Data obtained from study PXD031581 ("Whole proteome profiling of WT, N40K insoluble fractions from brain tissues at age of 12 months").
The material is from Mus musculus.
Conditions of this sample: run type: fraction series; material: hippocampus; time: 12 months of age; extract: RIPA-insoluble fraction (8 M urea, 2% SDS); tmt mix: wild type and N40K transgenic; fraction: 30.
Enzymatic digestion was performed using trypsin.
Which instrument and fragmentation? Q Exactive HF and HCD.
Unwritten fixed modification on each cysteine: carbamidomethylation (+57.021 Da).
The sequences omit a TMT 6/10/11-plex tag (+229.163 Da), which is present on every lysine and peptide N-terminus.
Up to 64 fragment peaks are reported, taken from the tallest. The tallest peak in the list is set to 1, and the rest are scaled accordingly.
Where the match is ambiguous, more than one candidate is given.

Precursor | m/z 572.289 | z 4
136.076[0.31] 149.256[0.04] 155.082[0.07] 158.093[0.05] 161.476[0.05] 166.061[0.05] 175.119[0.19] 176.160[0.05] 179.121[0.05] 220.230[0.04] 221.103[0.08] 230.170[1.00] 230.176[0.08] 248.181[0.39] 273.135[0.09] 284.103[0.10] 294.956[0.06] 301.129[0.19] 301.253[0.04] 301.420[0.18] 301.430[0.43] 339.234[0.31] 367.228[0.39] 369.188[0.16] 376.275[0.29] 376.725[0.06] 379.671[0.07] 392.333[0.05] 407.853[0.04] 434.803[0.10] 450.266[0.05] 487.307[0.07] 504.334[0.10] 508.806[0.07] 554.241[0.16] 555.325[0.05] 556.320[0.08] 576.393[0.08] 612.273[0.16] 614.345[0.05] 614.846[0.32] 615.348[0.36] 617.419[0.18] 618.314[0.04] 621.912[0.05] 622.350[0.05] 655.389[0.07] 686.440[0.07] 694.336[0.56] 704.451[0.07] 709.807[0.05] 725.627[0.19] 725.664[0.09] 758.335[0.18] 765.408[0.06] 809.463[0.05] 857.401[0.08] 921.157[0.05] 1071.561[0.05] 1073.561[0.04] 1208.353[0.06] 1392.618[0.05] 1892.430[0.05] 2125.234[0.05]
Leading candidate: HM(ox)EDYHPDRQDIQK
Confidence: confident, 99%
Lower-ranked matches: n/a
Calculated mass: 2285.1265 Da | Matched intensity: 54% | Bond coverage: 7 of 13 | Neutral mass: 2285.127 Da
Peaks accounted for: [(136.08, "imm. Y"), (230.17, "intact tag"), (339.23, "a1"), (367.23, "b1"), (369.19, "int(PDR)"), (376.28, "y1"), (379.67, "b4(2+)"), (450.27, "b2-CH4SO"), (487.31, "y2-NH3"), (504.33, "y2"), (508.81, "y6(2+)"), (612.27, "int(PDRQD)"), (614.85, "y8(2+)"), (615.35, "y8(2+) isotope"), (617.42, "y3"), (694.34, "b4-CH4SO"), (758.34, "b4"), (857.40, "b5-CH4SO")]